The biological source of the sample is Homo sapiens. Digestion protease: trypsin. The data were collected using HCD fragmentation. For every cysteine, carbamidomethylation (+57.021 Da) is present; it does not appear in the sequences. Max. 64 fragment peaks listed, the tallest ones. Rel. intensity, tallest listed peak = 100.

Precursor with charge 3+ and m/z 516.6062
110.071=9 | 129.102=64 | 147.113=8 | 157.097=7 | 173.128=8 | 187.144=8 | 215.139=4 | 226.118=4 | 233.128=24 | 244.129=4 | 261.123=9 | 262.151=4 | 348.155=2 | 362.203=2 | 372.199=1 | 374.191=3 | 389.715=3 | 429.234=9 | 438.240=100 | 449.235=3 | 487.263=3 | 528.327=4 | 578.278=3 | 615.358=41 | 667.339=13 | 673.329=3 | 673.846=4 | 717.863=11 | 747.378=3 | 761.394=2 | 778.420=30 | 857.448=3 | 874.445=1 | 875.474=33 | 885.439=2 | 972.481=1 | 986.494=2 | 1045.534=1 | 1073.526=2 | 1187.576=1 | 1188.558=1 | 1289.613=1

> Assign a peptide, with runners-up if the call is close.
LTTQRQEIESTNK 0.99

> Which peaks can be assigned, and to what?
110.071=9 [unknown] | 129.102=64 [y1-H2O] | 147.113=8 [y1] | 157.097=7 [unknown] | 173.128=8 [unknown] | 187.144=8 [a2] | 215.139=4 [b2] | 226.118=4 [unknown] | 233.128=24 [unknown] | 244.129=4 [y2-NH3] | 261.123=9 [unknown] | 262.151=4 [unknown] | 348.155=2 [unknown] | 362.203=2 [y3] | 372.199=1 [unknown] | 374.191=3 [unknown] | 389.715=3 [unknown] | 429.234=9 [unknown] | 438.240=100 [unknown] | 449.235=3 [y4] | 487.263=3 [unknown] | 528.327=4 [unknown] | 578.278=3 [y5] | 615.358=41 [unknown] | 667.339=13 [y11 2+] | 673.329=3 [unknown] | 673.846=4 [unknown] | 717.863=11 [y12 2+] | 747.378=3 [unknown] | 761.394=2 [unknown] | 778.420=30 [unknown] | 857.448=3 [b7] | 874.445=1 [unknown] | 875.474=33 [unknown] | 885.439=2 [unknown] | 972.481=1 [unknown] | 986.494=2 [unknown] | 1045.534=1 [unknown] | 1073.526=2 [unknown] | 1187.576=1 [unknown] | 1188.558=1 [unknown] | 1289.613=1 [unknown]

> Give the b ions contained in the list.
b2 and b7.

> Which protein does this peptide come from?
Intersectin-1 (ITSN1, Q15811), residues 503 to 515.